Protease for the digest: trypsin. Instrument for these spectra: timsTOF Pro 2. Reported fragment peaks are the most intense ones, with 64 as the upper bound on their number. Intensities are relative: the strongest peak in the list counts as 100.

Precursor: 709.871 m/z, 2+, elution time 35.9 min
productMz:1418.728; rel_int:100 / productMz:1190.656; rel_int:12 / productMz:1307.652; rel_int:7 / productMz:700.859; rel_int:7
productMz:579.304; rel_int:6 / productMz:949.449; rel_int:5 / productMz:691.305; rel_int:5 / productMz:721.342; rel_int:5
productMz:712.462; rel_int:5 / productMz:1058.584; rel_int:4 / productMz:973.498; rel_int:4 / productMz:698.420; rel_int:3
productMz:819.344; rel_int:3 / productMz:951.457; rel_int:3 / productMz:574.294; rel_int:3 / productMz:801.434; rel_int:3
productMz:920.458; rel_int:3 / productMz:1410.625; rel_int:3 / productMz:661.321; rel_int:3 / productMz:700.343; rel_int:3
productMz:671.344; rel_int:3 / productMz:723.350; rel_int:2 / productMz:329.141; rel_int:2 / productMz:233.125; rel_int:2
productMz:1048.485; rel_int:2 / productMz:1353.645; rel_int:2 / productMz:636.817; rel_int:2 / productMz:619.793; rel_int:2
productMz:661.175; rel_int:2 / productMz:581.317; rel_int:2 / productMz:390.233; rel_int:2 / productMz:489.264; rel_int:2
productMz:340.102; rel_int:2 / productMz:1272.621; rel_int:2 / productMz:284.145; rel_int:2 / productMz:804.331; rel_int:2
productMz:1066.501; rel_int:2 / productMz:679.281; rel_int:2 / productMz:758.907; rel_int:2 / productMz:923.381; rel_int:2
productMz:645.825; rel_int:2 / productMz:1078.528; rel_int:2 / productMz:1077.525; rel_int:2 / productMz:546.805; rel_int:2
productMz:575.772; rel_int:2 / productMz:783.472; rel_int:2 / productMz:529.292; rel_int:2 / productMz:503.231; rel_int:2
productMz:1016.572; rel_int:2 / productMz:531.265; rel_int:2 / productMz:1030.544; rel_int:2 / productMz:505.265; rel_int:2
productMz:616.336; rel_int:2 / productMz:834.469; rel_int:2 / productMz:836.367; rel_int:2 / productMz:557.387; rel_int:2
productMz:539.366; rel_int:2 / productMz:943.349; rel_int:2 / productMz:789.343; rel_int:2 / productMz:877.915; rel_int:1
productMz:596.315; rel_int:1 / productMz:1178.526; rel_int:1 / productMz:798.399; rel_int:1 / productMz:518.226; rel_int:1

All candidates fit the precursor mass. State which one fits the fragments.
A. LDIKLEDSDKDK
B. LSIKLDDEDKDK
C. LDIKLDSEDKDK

LDIKLDSEDKDK (C). The counts of b and y ions that match are 8 for A, 5 for B and 10 for C.

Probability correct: 0.99
Peak identities: {"390.233": "y3", "505.265": "y4", "721.342": "y6", "836.367": "y7", "949.449": "y8", "1077.525": "y9", "698.420": "b6", "579.304": "b10 2+", "1272.621": "b11", "636.817": "b11 2+", "819.344": "y7-NH3", "700.859": "prec-H2O 2+", "1418.728": "prec", "1078.528": "y9 isotope"}